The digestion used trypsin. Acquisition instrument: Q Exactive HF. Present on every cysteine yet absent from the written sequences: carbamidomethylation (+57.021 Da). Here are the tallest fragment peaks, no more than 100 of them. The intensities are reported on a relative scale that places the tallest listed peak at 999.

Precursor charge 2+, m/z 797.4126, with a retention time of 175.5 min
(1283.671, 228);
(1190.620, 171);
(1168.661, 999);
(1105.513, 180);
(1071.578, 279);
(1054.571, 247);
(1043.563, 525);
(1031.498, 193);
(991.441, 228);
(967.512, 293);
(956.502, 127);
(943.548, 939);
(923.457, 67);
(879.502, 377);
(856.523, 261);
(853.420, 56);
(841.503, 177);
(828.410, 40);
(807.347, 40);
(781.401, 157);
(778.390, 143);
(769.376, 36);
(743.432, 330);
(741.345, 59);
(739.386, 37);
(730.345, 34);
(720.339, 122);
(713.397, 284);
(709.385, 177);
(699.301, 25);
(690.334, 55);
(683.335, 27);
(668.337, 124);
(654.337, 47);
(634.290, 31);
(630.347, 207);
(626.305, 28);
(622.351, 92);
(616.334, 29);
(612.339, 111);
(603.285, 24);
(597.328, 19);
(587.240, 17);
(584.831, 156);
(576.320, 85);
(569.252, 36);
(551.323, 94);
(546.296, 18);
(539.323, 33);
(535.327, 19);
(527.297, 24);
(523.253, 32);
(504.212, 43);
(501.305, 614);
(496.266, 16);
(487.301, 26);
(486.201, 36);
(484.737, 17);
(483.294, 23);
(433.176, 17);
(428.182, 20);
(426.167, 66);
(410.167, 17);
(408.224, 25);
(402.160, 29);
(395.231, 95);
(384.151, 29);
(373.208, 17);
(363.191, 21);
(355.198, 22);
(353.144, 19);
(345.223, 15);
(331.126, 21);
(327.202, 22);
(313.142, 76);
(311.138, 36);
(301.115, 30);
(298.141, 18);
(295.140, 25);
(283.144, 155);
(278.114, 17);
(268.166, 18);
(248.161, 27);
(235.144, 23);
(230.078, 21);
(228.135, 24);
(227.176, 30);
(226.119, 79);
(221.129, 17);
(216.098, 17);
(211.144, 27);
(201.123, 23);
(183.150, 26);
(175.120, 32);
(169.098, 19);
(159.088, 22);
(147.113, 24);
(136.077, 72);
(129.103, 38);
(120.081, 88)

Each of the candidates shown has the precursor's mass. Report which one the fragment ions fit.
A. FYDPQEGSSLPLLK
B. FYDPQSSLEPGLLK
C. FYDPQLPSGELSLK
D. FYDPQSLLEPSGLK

Selected: D, FYDPQSLLEPSGLK.

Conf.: very strong, 99%
Labelled peaks: 120.081 = immonium F; 129.103 = y1-18; 136.077 = immonium Y; 147.113 = y1; 201.123 = int. SL; 216.098 = int. QS; 226.119 = int. PQ; 227.176 = int. LL; 283.144 = a2; 311.138 = b2; 355.198 = int. PSGL; 426.167 = b3; 428.182 = int. DPQS; 483.294 = y5-18; 501.305 = y5; 504.212 = int. YDPQ; 527.297 = y10-18^2; 539.323 = int. PQSLL; 576.320 = y11-17^2; 584.831 = y11^2; 612.339 = y6-18; 630.347 = y6; 743.432 = y7; 856.523 = y8; 943.548 = y9; 1054.571 = y10-17; 1168.661 = y11